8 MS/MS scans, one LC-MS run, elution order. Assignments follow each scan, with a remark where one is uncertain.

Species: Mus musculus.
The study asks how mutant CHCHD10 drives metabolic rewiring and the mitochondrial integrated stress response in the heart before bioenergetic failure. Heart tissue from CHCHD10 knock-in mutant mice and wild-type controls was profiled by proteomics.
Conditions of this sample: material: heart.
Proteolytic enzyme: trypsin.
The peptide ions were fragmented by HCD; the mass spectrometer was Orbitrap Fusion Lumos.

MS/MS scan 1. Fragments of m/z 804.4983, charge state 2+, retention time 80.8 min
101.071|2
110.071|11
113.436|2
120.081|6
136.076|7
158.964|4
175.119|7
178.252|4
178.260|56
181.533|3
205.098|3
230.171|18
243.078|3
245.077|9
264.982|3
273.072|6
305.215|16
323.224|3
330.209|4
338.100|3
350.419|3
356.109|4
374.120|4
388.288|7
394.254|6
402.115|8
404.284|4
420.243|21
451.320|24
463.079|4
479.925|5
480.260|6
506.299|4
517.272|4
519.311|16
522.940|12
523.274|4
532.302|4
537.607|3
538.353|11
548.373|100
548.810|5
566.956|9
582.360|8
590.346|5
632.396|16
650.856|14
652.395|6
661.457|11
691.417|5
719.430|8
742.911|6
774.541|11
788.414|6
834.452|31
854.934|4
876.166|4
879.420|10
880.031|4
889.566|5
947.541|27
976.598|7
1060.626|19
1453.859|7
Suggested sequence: [+304.2071]-DVLSN[+0.9840]LIPK[+304.2071]
Match probability: 99%
Calculated monoisotopic mass: 1606.9791 Da | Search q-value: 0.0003
Annotated peaks:
101.071|2 <?>
110.071|11 <?>
113.436|2 <?>
120.081|6 <?>
136.076|7 <?>
158.964|4 <?>
175.119|7 <?>
178.252|4 <?>
178.260|56 <?>
181.533|3 <?>
205.098|3 <?>
230.171|18 <?>
243.078|3 <?>
245.077|9 <?>
264.982|3 <?>
273.072|6 <?>
305.215|16 <whole tag>
323.224|3 <?>
330.209|4 <?>
338.100|3 <?>
350.419|3 <?>
356.109|4 <?>
374.120|4 <?>
388.288|7 <?>
394.254|6 <?>
402.115|8 <?>
404.284|4 <?>
420.243|21 <b_1>
451.320|24 <y_1>
463.079|4 <?>
479.925|5 <?>
480.260|6 <?>
506.299|4 <?>
517.272|4 <?>
519.311|16 <b_2>
522.940|12 <?>
523.274|4 <?>
532.302|4 <?>
537.607|3 <?>
538.353|11 <?>
548.373|100 <y_2>
548.810|5 <?>
566.956|9 <?>
582.360|8 <?>
590.346|5 <?>
632.396|16 <b_3>
650.856|14 <?>
652.395|6 <?>
661.457|11 <y_3>
691.417|5 <?>
719.430|8 <b_4>
742.911|6 <?>
774.541|11 <y_4>
788.414|6 <?>
834.452|31 <b_5>
854.934|4 <?>
876.166|4 <?>
879.420|10 <?>
880.031|4 <?>
889.566|5 <y_5>
947.541|27 <b_6>
976.598|7 <y_6>
1060.626|19 <b_7>
1453.859|7 <?>

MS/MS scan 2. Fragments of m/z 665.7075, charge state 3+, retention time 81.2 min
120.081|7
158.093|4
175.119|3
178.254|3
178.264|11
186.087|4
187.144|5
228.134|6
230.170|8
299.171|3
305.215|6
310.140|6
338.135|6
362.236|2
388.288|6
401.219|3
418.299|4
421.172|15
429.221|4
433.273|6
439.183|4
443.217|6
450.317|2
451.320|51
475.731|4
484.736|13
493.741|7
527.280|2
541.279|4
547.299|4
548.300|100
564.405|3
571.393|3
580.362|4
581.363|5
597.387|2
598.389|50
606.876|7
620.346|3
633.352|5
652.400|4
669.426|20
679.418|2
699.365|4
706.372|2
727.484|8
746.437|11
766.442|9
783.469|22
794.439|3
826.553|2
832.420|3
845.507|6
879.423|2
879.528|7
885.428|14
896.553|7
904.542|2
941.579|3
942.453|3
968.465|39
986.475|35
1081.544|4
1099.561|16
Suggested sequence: [+304.2071]-GADPE[-18.0106]ETILNAFK[+304.2071]
Match probability: 45%
Could also be: [+304.2071]-GADPEE[-18.0106]TILNAFK[+304.2071] (45%)
Annotated peaks (best match):
120.081|7 <imm F>
158.093|4 <int. NA-28>
175.119|3 <?>
178.254|3 <?>
178.264|11 <?>
186.087|4 <int. NA>
187.144|5 <?>
228.134|6 <int. LN>
230.170|8 <?>
299.171|3 <int. LNA>
305.215|6 <whole tag>
310.140|6 <?>
338.135|6 <int. PE[-18.0106]E>
362.236|2 <b_1>
388.288|6 <?>
401.219|3 <?>
418.299|4 <?>
421.172|15 <?>
429.221|4 <?>
433.273|6 <b_2>
439.183|4 <int. PE[-18.0106]ET>
443.217|6 <?>
450.317|2 <?>
451.320|51 <y_1>
475.731|4 <?>
484.736|13 <?>
493.741|7 <?>
527.280|2 <?>
541.279|4 <?>
547.299|4 <?>
548.300|100 <b_3>
564.405|3 <?>
571.393|3 <?>
580.362|4 <?>
581.363|5 <y_2-17>
597.387|2 <?>
598.389|50 <y_2>
606.876|7 <?>
620.346|3 <?>
633.352|5 <?>
652.400|4 <y_3-17>
669.426|20 <y_3>
679.418|2 <?>
699.365|4 <?>
706.372|2 <?>
727.484|8 <?>
746.437|11 <?>
766.442|9 <y_4-17>
783.469|22 <y_4>
794.439|3 <?>
826.553|2 <?>
832.420|3 <?>
845.507|6 <?>
879.423|2 <?>
879.528|7 <y_5-17>
885.428|14 <b_6>
896.553|7 <y_5>
904.542|2 <?>
941.579|3 <?>
942.453|3 <?>
968.465|39 <b_7-18>
986.475|35 <b_7>
1081.544|4 <b_8-18>
1099.561|16 <b_8>

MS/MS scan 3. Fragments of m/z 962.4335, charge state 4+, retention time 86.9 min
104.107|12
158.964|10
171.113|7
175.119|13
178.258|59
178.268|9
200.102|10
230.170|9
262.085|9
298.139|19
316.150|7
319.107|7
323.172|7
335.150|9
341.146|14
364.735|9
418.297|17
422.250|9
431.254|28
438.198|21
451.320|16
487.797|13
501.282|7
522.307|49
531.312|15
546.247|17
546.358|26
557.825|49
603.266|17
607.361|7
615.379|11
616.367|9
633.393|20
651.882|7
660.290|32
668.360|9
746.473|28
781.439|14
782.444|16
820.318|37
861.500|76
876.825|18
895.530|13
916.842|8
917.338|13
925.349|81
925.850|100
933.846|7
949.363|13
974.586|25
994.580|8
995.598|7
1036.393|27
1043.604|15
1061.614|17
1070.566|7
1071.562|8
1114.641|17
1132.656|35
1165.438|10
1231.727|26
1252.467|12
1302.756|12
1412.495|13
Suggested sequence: [+304.2071]-LQSLDLSAVAQM[+15.9949]TC[+57.0215]GTPPGADC[+57.0215]SESEC[+57.0215]GGPNC[+57.0215]R isolated at M+1
Match probability: 95%
Calculated monoisotopic mass: 3844.6755 Da | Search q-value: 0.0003
Annotated peaks:
104.107|12 <?>
158.964|10 <?>
171.113|7 <int. AV>
175.119|13 <y_1>
178.258|59 <?>
178.268|9 <?>
200.102|10 <int. AQ>
230.170|9 <?>
262.085|9 <int. TC[+57.0215]>
298.139|19 <int. SLD-18>
316.150|7 <int. SLD>
319.107|7 <int. TC[+57.0215]G>
323.172|7 <int. PPGA>
335.150|9 <y_2>
341.146|14 <int. PGAD>
364.735|9 <?>
418.297|17 <b_1>
422.250|9 <?>
431.254|28 <?>
438.198|21 <int. PPGAD>
451.320|16 <?>
487.797|13 <?>
501.282|7 <?>
522.307|49 <?>
531.312|15 <?>
546.247|17 <y_4>
546.358|26 <b_2>
557.825|49 <?>
603.266|17 <y_5>
607.361|7 <?>
615.379|11 <b_3-18>
616.367|9 <b_3-17>
633.393|20 <b_3>
651.882|7 <?>
660.290|32 <y_6>
668.360|9 <?>
746.473|28 <b_4>
781.439|14 <?>
782.444|16 <?>
820.318|37 <y_7>
861.500|76 <b_5>
876.825|18 <y_16^2>
895.530|13 <?>
916.842|8 <y_17-17^2>
917.338|13 <y_17-17^2 M+1>
925.349|81 <y_17^2>
925.850|100 <y_17^2 M+1>
933.846|7 <?>
949.363|13 <y_8>
974.586|25 <b_6>
994.580|8 <?>
995.598|7 <?>
1036.393|27 <y_9>
1043.604|15 <b_7-18>
1061.614|17 <b_7>
1070.566|7 <?>
1071.562|8 <?>
1114.641|17 <b_8-18>
1132.656|35 <b_8>
1165.438|10 <y_10>
1231.727|26 <b_9>
1252.467|12 <y_11>
1302.756|12 <b_10>
1412.495|13 <y_12>

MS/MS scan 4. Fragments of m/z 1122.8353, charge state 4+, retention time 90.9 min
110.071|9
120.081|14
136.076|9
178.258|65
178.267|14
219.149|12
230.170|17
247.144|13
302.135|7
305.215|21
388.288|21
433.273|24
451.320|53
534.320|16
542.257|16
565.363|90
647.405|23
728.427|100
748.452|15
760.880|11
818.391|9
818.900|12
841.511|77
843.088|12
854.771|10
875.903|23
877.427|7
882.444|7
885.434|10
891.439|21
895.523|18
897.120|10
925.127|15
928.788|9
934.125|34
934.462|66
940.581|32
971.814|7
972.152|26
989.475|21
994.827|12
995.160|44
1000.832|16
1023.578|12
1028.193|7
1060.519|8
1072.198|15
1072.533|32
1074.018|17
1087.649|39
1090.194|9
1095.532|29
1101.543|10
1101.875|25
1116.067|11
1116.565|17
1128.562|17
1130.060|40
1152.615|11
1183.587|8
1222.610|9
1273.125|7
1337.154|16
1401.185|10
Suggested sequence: [+304.2071]-QTITFQEC[+57.0215]AHDDARPALPSTQ[+0.9840]QLSVDSVFVLYNK[+304.2071]
Match probability: 55%
Could also be: [+304.2071]-QTITFQEC[+57.0215]AHDDARPALPSTQQ[+0.9840]LSVDSVFVLYNK[+304.2071] (10%); [+304.2071]-QTITFQEC[+57.0215]AHDDARPALPSTQQLSVDSVFVLYNK[+304.2071] isolated at M+1 (5%)
Annotated peaks (best match):
110.071|9 <imm H>
120.081|14 <imm F>
136.076|9 <imm Y>
178.258|65 <?>
178.267|14 <?>
219.149|12 <int. VF-28>
230.170|17 <?>
247.144|13 <int. VF>
302.135|7 <int. SVD>
305.215|21 <whole tag>
388.288|21 <?>
433.273|24 <b_1>
451.320|53 <y_1>
534.320|16 <b_2>
542.257|16 <?>
565.363|90 <y_2>
647.405|23 <b_3>
728.427|100 <y_3>
748.452|15 <b_4>
760.880|11 <b_10^2>
818.391|9 <b_11^2>
818.900|12 <b_11^2 M+1>
841.511|77 <y_4>
843.088|12 <?>
854.771|10 <?>
875.903|23 <b_12^2>
877.427|7 <?>
882.444|7 <?>
885.434|10 <?>
891.439|21 <?>
895.523|18 <b_5>
897.120|10 <?>
925.127|15 <?>
928.788|9 <?>
934.125|34 <?>
934.462|66 <b_22^3>
940.581|32 <y_5>
971.814|7 <?>
972.152|26 <b_23^3>
989.475|21 <b_14^2>
994.827|12 <?>
995.160|44 <?>
1000.832|16 <?>
1023.578|12 <b_6>
1028.193|7 <?>
1060.519|8 <?>
1072.198|15 <?>
1072.533|32 <b_26^3>
1074.018|17 <?>
1087.649|39 <y_6>
1090.194|9 <?>
1095.532|29 <?>
1101.543|10 <b_27^3>
1101.875|25 <b_27^3 M+1>
1116.067|11 <?>
1116.565|17 <?>
1128.562|17 <?>
1130.060|40 <b_17^2>
1152.615|11 <b_7>
1183.587|8 <b_29^3>
1222.610|9 <?>
1273.125|7 <?>
1337.154|16 <b_21^2>
1401.185|10 <b_22^2>

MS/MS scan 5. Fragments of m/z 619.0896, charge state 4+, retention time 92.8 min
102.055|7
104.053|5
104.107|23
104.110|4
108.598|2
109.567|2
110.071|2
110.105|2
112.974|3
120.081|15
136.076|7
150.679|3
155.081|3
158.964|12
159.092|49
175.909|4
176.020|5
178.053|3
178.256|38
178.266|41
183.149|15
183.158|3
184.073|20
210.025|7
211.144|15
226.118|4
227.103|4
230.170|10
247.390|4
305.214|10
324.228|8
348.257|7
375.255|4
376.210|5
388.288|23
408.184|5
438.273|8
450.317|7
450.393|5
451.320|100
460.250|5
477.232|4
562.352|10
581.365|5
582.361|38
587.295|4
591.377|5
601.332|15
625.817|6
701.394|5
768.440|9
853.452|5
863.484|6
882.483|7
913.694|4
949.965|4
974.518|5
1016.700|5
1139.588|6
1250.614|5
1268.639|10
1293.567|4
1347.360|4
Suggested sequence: EATEK[+304.2071]EFEPLLNWMK[+304.2071]
Match probability: 99%
Calculated monoisotopic mass: 2472.3220 Da | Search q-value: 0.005
Annotated peaks:
102.055|7 <a_1>
104.053|5 <imm M>
104.107|23 <?>
104.110|4 <?>
108.598|2 <?>
109.567|2 <?>
110.071|2 <?>
110.105|2 <?>
112.974|3 <?>
120.081|15 <imm F>
136.076|7 <?>
150.679|3 <?>
155.081|3 <?>
158.964|12 <?>
159.092|49 <imm W>
175.909|4 <?>
176.020|5 <?>
178.053|3 <?>
178.256|38 <?>
178.266|41 <?>
183.149|15 <int. PL-28>
183.158|3 <?>
184.073|20 <?>
210.025|7 <?>
211.144|15 <int. PL>
226.118|4 <?>
227.103|4 <int. EP>
230.170|10 <?>
247.390|4 <?>
305.214|10 <whole tag>
324.228|8 <int. PLL>
348.257|7 <?>
375.255|4 <?>
376.210|5 <y_3-17^2>
388.288|23 <?>
408.184|5 <?>
438.273|8 <int. PLLN>
450.317|7 <?>
450.393|5 <?>
451.320|100 <y_1>
460.250|5 <?>
477.232|4 <?>
562.352|10 <int. EK[+304.2071]>
581.365|5 <?>
582.361|38 <y_2>
587.295|4 <?>
591.377|5 <?>
601.332|15 <?>
625.817|6 <b_8-18^2>
701.394|5 <?>
768.440|9 <y_3>
853.452|5 <b_12^2>
863.484|6 <b_5>
882.483|7 <y_4>
913.694|4 <?>
949.965|4 <?>
974.518|5 <b_6-18>
1016.700|5 <?>
1139.588|6 <b_7>
1250.614|5 <b_8-18>
1268.639|10 <b_8>
1293.567|4 <?>
1347.360|4 <?>

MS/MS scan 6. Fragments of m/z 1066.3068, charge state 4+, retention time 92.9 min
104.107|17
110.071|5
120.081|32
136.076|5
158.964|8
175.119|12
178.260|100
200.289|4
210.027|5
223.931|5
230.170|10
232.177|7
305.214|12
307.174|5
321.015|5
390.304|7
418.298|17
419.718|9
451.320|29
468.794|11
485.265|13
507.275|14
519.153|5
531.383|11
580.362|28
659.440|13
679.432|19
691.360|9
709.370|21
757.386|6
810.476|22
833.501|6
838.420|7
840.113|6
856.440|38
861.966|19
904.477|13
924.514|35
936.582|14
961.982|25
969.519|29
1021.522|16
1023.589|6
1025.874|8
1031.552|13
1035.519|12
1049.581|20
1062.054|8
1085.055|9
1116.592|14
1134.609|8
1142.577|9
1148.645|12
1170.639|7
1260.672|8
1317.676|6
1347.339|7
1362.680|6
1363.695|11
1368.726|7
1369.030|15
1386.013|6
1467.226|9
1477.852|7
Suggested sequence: [+304.2071]-SDTTFLFLVGQDDHNWK[+304.2071]SEFYADEISK[+304.2071]R isolated at M+1
Match probability: 50%
Could also be: [+304.2071]-SDTTFLFLVGQDDHN[+0.9840]WK[+304.2071]SEFYADEISK[+304.2071]R (40%)
Annotated peaks (best match):
104.107|17 <?>
110.071|5 <imm H>
120.081|32 <imm F>
136.076|5 <imm Y>
158.964|8 <?>
175.119|12 <y_1>
178.260|100 <?>
200.289|4 <?>
210.027|5 <?>
223.931|5 <?>
230.170|10 <?>
232.177|7 <?>
305.214|12 <whole tag>
307.174|5 <?>
321.015|5 <?>
390.304|7 <?>
418.298|17 <?>
419.718|9 <?>
451.320|29 <?>
468.794|11 <y_5^2>
485.265|13 <?>
507.275|14 <b_2>
519.153|5 <?>
531.383|11 <?>
580.362|28 <?>
659.440|13 <?>
679.432|19 <?>
691.360|9 <b_4-18>
709.370|21 <b_4>
757.386|6 <?>
810.476|22 <?>
833.501|6 <?>
838.420|7 <b_5-18>
840.113|6 <y_15^3>
856.440|38 <b_5>
861.966|19 <?>
904.477|13 <?>
924.514|35 <?>
936.582|14 <y_5>
961.982|25 <?>
969.519|29 <b_6>
1021.522|16 <?>
1023.589|6 <?>
1025.874|8 <?>
1031.552|13 <?>
1035.519|12 <?>
1049.581|20 <?>
1062.054|8 <?>
1085.055|9 <?>
1116.592|14 <b_7>
1134.609|8 <?>
1142.577|9 <?>
1148.645|12 <?>
1170.639|7 <?>
1260.672|8 <?>
1317.676|6 <?>
1347.339|7 <?>
1362.680|6 <?>
1363.695|11 <?>
1368.726|7 <?>
1369.030|15 <?>
1386.013|6 <?>
1467.226|9 <y_19^2>
1477.852|7 <?>

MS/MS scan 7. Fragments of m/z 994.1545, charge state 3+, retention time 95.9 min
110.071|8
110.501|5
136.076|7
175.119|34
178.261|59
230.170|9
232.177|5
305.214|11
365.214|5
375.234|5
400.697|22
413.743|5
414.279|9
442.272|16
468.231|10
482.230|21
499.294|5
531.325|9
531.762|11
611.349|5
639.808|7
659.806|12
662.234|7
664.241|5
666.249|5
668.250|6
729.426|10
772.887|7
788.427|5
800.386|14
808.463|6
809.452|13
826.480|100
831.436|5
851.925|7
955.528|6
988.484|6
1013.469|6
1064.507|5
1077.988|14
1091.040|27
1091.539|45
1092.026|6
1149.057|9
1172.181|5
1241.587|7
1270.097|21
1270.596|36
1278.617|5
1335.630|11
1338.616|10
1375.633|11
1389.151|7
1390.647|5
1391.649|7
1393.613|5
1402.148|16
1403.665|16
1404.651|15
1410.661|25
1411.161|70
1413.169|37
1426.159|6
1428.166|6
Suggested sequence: none found

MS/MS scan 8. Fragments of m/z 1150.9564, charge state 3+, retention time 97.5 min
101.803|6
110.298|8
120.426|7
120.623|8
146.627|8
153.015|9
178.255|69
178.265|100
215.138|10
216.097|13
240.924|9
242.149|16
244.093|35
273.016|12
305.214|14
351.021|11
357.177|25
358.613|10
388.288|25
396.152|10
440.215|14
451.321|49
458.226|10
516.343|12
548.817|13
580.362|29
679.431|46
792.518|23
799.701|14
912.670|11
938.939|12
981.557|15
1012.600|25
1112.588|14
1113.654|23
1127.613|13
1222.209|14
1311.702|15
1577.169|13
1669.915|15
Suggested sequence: NEITLQWTK[+304.2071]PVYDGGSMITGYIVEK[+304.2071]
Match probability: 90%
Calculated monoisotopic mass: 3449.8402 Da | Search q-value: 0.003
Annotated peaks:
101.803|6 <?>
110.298|8 <?>
120.426|7 <?>
120.623|8 <?>
146.627|8 <?>
153.015|9 <?>
178.255|69 <?>
178.265|100 <?>
215.138|10 <?>
216.097|13 <a_2>
240.924|9 <?>
242.149|16 <?>
244.093|35 <b_2>
273.016|12 <?>
305.214|14 <whole tag>
351.021|11 <?>
357.177|25 <b_3>
358.613|10 <?>
388.288|25 <?>
396.152|10 <?>
440.215|14 <b_4-18>
451.321|49 <y_1>
458.226|10 <b_4>
516.343|12 <?>
548.817|13 <y_7-17^2>
580.362|29 <y_2>
679.431|46 <y_3>
792.518|23 <y_4>
799.701|14 <?>
912.670|11 <?>
938.939|12 <?>
981.557|15 <?>
1012.600|25 <y_6>
1112.588|14 <?>
1113.654|23 <y_7>
1127.613|13 <?>
1222.209|14 <?>
1311.702|15 <?>
1577.169|13 <?>
1669.915|15 <?>